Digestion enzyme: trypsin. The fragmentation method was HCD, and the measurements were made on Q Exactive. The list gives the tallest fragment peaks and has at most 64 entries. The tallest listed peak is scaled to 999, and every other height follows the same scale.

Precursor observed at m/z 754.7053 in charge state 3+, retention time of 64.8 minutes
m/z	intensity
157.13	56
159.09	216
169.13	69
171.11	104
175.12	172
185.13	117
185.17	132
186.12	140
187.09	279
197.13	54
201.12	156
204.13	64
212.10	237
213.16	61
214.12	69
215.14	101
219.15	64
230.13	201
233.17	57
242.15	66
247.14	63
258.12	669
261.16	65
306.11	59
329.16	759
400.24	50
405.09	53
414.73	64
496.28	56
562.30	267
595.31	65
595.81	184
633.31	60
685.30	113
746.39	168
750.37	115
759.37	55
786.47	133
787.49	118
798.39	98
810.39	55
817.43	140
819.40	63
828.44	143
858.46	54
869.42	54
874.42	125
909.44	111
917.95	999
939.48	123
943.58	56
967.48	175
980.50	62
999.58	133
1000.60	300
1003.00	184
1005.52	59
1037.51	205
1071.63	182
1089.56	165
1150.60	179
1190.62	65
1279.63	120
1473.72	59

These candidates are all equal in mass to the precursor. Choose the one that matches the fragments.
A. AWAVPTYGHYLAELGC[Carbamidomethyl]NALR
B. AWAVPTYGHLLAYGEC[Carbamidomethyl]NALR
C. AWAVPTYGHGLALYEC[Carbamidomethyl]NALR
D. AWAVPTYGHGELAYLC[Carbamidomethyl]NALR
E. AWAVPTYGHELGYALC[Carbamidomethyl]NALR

Answer: E
Compare the matched b and y ions: 10 for A, 10 for B, 10 for C, 12 for D and 15 for E.

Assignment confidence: strong
Labelled peaks: 157.13 = int. AL-CO, 159.09 = immonium W, 169.13 = int. VP-CO, 171.11 = int. AV, 175.12 = y1, 185.13 = int. AL, 197.13 = int. VP, 230.13 = a2, 258.12 = b2, 329.16 = b3, 633.31 = y5, 685.30 = int. PTYGHE, 746.39 = y6, 810.39 = y14-NH3²⁺, 817.43 = y7, 869.42 = y15²⁺, 909.44 = y16-NH3²⁺, 917.95 = y16²⁺, 967.48 = y17²⁺, 980.50 = y8, 1003.00 = y18²⁺, 1037.51 = y9, 1150.60 = y10, 1279.63 = y11, 1473.72 = y13